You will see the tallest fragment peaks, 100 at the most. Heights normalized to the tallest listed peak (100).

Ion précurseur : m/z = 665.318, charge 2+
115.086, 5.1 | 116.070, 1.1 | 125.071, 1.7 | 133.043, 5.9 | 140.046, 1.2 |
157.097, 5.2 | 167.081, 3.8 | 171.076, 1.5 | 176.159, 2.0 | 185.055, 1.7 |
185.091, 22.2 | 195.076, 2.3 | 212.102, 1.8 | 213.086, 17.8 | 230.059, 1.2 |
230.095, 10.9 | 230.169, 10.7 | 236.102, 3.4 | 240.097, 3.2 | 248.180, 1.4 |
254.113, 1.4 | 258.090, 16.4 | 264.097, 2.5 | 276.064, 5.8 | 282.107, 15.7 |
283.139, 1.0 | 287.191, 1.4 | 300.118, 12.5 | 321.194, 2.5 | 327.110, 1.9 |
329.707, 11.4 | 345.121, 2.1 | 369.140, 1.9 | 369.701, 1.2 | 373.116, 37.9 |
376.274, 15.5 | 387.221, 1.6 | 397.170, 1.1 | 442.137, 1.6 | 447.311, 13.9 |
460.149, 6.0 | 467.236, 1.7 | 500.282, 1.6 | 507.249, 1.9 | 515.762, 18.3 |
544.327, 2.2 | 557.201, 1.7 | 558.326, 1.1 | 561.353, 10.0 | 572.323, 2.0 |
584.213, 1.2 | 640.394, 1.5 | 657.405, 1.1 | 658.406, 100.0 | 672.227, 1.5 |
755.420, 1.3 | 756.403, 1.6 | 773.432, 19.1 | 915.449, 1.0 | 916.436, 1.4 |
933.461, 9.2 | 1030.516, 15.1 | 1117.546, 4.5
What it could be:
- DPSPC(+57.02)DPNAK(+229.16) (confidence 99%)
PTMs: carbamidomethylation on C5 and a TMT 6/10/11-plex tag on K10 | Molecular formula: C52[13C]4H89N14[15N]O20S | Intensity explained: 86% | Bonds covered: 8 of 9 | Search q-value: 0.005 | Source protein: EGF-like domain-containing protein (NEMVEDRAFT_v1g67572, A7RGE3) | Protein's organism: Nematostella vectensis | Observed mass: 1328.621 Da
Marked peaks: 376.274 is y1, 447.311 is y2, 561.353 is y3, 658.406 is y4, 773.432 is y5, 387.221 is y5 2+, 933.461 is y6, 467.236 is y6 2+, 1030.516 is y7, 515.762 is y7 2+, 1117.546 is y8, 213.086 is b2, 300.118 is b3, 397.170 is b4, 557.201 is b5, 672.227 is b6, 544.327 is y3-NH3, 640.394 is y4-H2O, 755.420 is y5-H2O, 756.403 is y5-NH3, 915.449 is y6-H2O, 916.436 is y6-NH3, 507.249 is y7-NH3 2+, 195.076 is b2-H2O, 282.107 is b3-H2O, 185.091 is a2, 212.102 is internal-PN, 230.095 is internal-PC(+57.02)-CO, 258.090 is internal-PC(+57.02), 276.064 is internal-C(+57.02)D, 283.139 is internal-PNA, 327.110 is internal-SPC(+57.02)-H2O, 345.121 is internal-SPC(+57.02), 373.116 is internal-PC(+57.02)D, 460.149 is internal-SPC(+57.02)D, 584.213 is internal-PC(+57.02)DPN, 133.043 is Imm-C(cam), 230.169 is cleaved tag

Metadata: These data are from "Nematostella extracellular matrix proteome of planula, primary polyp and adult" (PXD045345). Species sampled: Nematostella vectensis. Sample conditions: material: decellularized mesoglea (extracellular matrix). Proteins were digested with trypsin. Instrument for these spectra: Q Exactive.